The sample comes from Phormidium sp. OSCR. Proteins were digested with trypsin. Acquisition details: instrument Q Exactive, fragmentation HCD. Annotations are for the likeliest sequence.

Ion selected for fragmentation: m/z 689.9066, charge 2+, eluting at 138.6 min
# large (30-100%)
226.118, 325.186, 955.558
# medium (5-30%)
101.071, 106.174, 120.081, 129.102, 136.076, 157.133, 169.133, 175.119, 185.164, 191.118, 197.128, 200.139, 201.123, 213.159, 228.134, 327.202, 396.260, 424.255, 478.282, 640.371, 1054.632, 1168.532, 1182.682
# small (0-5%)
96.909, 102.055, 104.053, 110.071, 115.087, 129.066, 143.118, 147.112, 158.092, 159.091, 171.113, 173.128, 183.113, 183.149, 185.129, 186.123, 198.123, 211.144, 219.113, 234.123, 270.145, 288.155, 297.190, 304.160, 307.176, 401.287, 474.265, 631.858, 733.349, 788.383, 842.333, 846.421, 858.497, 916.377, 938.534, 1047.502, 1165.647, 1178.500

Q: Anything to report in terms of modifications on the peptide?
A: No modifications to list.

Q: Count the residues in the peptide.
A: 12 residues in total.

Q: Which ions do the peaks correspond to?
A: {"y1 +R": 175.119, "y3 +IL": 401.287, "y7": 858.497, "y8 +P": 955.558, "y8^2+": 478.282, "y9 +V": 1054.632, "y10 +Q": 1182.682, "y11^2+ +P": 640.371, "b2 +VP": 197.128, "b3 +Q": 325.186, "b4 +V": 424.255, "y1-17": 158.092, "y8-17": 938.534, "y10-17": 1165.647, "y11-17^2+": 631.858, "b3-18": 307.176, "a2": 169.133, "a3": 297.190, "a4": 396.260, "int PQ-28": 198.123, "int QV-28": 200.139, "int PQ": 226.118, "int QV": 228.134, "Q immonium": 101.071, "E immonium": 102.055}

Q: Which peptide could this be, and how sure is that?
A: VPQVPTQVEILR
Reliability: very strong

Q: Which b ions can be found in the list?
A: b2, b3 and b4.

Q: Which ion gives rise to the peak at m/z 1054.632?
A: Peak at m/z 1054.632, assigned y9: the last 9 residues (VPTQVEILR), charge 1+.

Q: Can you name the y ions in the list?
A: y1, y3, y7, y8, y9, y10 and y11.